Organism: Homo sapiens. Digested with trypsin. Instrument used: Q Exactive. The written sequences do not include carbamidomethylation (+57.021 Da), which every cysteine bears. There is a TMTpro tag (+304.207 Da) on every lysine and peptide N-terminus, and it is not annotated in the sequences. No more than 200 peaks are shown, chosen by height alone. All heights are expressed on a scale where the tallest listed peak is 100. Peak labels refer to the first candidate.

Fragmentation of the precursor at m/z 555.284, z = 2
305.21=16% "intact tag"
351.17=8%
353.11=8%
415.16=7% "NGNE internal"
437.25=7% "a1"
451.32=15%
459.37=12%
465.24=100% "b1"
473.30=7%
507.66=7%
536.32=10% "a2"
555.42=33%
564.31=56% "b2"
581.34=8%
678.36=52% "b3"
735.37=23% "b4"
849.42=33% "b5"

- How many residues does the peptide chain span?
  Residue count: 7.

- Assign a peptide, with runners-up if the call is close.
  #1 CVNGNEL, 0.98

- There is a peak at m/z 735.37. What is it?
  The ion b4 accounts for m/z 735.37: the first 4 residues (CVNG), charge 1+.

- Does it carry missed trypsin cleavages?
  No missed sites.